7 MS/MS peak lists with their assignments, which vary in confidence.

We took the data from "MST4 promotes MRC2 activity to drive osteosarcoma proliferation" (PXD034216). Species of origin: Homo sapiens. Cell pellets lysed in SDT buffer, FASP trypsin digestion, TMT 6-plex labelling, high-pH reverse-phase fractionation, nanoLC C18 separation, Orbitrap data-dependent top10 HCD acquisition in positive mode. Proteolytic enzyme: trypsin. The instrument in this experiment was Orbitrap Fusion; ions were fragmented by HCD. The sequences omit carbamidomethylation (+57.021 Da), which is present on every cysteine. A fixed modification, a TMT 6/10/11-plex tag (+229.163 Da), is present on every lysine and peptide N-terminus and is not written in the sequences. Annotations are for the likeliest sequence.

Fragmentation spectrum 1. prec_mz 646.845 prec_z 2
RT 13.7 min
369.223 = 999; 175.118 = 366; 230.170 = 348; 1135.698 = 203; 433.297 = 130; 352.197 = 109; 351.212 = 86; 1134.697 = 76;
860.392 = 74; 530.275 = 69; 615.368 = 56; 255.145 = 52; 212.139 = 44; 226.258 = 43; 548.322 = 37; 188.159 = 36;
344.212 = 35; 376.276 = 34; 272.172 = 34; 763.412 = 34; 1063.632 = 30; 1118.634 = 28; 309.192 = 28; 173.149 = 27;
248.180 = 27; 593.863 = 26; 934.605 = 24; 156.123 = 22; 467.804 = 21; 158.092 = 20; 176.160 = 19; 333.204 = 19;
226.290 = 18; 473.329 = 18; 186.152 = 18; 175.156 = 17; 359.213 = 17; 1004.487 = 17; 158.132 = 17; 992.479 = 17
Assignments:
  376.276 y1 +K
  433.297 y2 +G
  548.322 y3 +N[Deamidated]
  763.412 y5 +SQ
  344.212 b1 +N
  530.275 b3 +AD
  860.392 b6 +SQN[Deamidated]
  230.170 tag ion
Match: NADSQN[Deamidated]GK, moderate, 75%

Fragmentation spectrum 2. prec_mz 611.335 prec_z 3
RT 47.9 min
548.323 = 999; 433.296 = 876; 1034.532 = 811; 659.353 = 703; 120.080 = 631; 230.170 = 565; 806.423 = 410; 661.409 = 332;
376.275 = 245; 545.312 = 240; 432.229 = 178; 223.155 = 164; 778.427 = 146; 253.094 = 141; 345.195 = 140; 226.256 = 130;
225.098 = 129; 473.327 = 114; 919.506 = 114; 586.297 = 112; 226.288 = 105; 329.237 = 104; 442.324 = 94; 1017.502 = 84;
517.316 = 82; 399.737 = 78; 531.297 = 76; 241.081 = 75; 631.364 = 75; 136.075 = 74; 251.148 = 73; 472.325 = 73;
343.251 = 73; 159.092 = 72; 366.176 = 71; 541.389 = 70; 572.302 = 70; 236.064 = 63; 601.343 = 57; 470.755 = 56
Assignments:
  376.275 y1 +K
  433.296 y2 +G
  548.323 y3 +N[Deamidated]
  661.409 y4 +I
  399.737 y5^2 +H
  345.195 b1 +D
  432.229 b2 +S
  545.312 b3 +I
  659.353 b4 +N
  806.423 b5 +F
  919.506 b6 +L
  1034.532 b7 +D
  586.297 b8^2 +H
  531.297 y3-17
  1017.502 b7-17
  517.316 a3
  631.364 a4
  778.427 a5
  223.155 int(HI-28)
  225.098 int(DH-28)
  251.148 int(HI)
  253.094 int(DH)
  366.176 int(LDH)
  120.080 F immonium
  230.170 tag ion
Match: DSINFLDHIN[Deamidated]GK, very high, 99%

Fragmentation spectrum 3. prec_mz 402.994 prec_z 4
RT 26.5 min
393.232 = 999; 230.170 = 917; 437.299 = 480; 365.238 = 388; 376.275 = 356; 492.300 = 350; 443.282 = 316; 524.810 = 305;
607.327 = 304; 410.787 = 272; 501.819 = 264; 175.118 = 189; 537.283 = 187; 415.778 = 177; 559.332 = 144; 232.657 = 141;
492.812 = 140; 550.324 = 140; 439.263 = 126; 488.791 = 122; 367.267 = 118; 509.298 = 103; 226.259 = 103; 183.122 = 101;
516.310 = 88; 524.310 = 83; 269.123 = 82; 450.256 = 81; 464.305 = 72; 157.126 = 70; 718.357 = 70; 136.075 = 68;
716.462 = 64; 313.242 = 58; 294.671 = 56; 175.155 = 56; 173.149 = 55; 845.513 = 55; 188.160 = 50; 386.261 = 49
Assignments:
  376.275 y1 +K
  367.267 y2^2 +K
  410.787 y3^2 +S
  501.819 y5^2 +E[Dehydrated]A
  559.332 y6^2 +D
  393.232 b1 +Y
  492.300 b2 +V
  607.327 b3 +D
  718.357 b4 +E[Dehydrated]
  437.299 y4-18^2
  492.812 y5-18^2
  550.324 y6-18^2
  365.238 a1
  464.305 a2
  136.075 Y immonium
  230.170 tag ion
Match: YVDE[Dehydrated]ASKK, moderate, 65% or YVDEAS[Dehydrated]KK, very low, 20%

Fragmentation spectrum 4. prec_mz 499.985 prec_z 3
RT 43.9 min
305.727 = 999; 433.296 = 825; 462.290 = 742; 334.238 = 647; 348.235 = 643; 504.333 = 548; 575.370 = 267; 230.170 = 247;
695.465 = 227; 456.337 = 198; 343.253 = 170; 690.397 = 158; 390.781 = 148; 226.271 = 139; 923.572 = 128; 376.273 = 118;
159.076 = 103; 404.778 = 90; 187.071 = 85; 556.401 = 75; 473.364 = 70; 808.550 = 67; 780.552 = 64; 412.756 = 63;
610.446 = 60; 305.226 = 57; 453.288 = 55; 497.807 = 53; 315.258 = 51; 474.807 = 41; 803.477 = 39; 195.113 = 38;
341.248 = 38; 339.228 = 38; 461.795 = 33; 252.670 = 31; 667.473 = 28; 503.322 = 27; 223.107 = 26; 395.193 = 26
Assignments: -
Match: no peptide assigned

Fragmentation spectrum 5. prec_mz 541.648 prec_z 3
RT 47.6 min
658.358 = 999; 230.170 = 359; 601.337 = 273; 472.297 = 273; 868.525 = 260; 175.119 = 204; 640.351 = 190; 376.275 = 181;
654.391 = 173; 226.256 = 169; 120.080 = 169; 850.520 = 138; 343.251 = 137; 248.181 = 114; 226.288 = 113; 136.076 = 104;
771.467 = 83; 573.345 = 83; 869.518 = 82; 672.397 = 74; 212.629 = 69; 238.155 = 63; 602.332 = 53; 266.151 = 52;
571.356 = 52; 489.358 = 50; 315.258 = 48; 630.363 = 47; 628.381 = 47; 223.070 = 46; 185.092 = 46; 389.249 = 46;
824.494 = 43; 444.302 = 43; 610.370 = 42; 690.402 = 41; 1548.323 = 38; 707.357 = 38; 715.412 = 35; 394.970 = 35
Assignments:
  175.119 y1 +R
  389.249 y3 +LT
  571.356 y5 +T[Dehydrated]V
  672.397 y6 +T
  771.467 y7 +V
  868.525 y8 +P
  343.251 b1 +L
  472.297 b2 +E
  601.337 b3 +E
  658.358 b4 +G
  654.391 y6-18
  850.520 y8-18
  640.351 b4-18
  315.258 a1
  444.302 a2
  573.345 a3
  630.363 a4
  185.092 int(TT[Dehydrated])
  230.170 tag ion
Match: LEEGPPVTT[Dehydrated]VLTR, moderate, 75% or LEEGPPVT[Dehydrated]TVLTR, very low, 5%

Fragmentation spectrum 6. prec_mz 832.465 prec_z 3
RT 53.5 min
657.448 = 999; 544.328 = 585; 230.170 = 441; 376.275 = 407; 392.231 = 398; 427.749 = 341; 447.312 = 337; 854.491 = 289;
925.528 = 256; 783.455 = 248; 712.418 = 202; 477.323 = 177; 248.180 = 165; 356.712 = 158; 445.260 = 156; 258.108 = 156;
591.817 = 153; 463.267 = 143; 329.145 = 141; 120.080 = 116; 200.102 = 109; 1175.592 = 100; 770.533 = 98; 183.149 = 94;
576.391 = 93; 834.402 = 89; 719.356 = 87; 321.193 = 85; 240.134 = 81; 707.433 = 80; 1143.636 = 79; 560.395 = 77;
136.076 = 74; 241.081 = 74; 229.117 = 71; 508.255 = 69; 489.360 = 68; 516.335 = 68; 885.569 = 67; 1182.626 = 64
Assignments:
  376.275 y1 +K
  447.312 y2 +A
  560.395 y3 +I
  657.448 y4 +P
  770.533 y5 +I
  1143.636 y8 +EED
  445.260 b3 +SGA
  544.328 b4 +V
  712.418 b6 +PA
  783.455 b7 +A
  854.491 b8 +A
  925.528 b9 +A
  1182.626 b11 +QE
  516.335 a4
  200.102 int(AQ)
  229.117 int(VE)
  240.134 int(PAA)
  258.108 int(QE)
  329.145 int(AQE)
  230.170 tag ion
Match: SGAVPAAAAQEAVEEDIPIAK, very high, 99%

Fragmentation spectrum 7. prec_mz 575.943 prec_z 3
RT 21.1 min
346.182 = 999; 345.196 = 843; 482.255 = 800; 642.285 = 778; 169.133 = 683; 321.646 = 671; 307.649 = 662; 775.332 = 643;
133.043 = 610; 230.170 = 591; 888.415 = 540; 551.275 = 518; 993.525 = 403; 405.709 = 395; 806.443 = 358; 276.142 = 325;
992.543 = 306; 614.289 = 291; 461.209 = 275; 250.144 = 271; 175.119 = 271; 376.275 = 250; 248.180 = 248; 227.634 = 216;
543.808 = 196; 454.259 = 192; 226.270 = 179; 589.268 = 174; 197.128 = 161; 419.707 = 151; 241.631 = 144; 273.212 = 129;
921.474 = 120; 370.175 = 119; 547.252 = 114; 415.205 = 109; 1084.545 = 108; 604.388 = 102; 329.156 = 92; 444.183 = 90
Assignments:
  175.119 y1 +R
  346.182 y3 +GN
  461.209 y4 +N[Deamidated]
  589.268 y5 +Q
  775.332 y7 +GE
  888.415 y8 +L
  1084.545 y10 +PV
  345.196 b1 +D
  482.255 b2 +H
  241.631 b2^2
  642.285 b3 +C
  321.646 b3^2
  370.175 b4^2 +P
  419.707 b5^2 +V
  329.156 y3-17
  444.183 y4-17
  454.259 a2
  614.289 a3
  169.133 int(PV-28)
  197.128 int(PV)
  133.043 C(cam) immonium
  230.170 tag ion
Match: DHCPVLGEQN[Deamidated]GNR, very high, 99%